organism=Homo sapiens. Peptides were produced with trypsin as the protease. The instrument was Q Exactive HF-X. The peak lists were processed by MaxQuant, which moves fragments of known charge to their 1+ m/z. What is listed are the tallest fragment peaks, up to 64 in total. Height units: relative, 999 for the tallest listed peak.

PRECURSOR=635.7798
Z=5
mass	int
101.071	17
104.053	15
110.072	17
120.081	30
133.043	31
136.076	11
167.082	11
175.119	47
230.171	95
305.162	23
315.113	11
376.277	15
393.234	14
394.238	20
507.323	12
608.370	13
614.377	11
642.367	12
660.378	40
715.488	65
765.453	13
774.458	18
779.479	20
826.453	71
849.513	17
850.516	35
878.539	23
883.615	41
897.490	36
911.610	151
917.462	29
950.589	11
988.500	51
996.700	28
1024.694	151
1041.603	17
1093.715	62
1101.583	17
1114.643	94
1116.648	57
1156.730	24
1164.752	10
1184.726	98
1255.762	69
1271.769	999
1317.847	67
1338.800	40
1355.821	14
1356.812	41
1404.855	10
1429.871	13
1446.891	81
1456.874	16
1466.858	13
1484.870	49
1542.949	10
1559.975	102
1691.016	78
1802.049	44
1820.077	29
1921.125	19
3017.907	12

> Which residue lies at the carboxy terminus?
The residue is arginine (R).

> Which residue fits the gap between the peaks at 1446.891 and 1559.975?
The peaks are 113.084 apart, matching leucine or isoleucine (L/I) with residue mass 113.084.

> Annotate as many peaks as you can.
* 101.071 = Imm-Q
* 104.053 = Imm-M
* 133.043 = Imm-C(cam)
* 175.119 = y1+
* 230.171 = intact tag
* 715.488 = b3+
* 883.615 = a5+
* 911.610 = b5+
* 996.700 = a6+
* 1024.694 = b6+
* 1156.730 = a7+
* 1184.726 = b7+
* 1255.762 = b8+
* 1317.847 = y7+
* 1338.800 = b9-H2O+
* 1356.812 = b9+
* 1429.871 = y8-NH3+
* 1446.891 = y8+
* 1456.874 = a10+
* 1466.858 = b10-H2O+
* 1484.870 = b10+
* 1542.949 = y9-NH3+
* 1559.975 = y9+
* 1691.016 = y10+
* 1802.049 = y11-NH3+

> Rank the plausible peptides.
1. [TMT6plex]-AGK[TMT6plex]PVIC[Carbamidomethyl]ATQMLESMIK[TMT6plex]K[TMT6plex]PR, high

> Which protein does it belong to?
Pyruvate kinase PKM (PKM, P14618), residues 320 to 339.

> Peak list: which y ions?
y1, y7, y8, y9 and y10.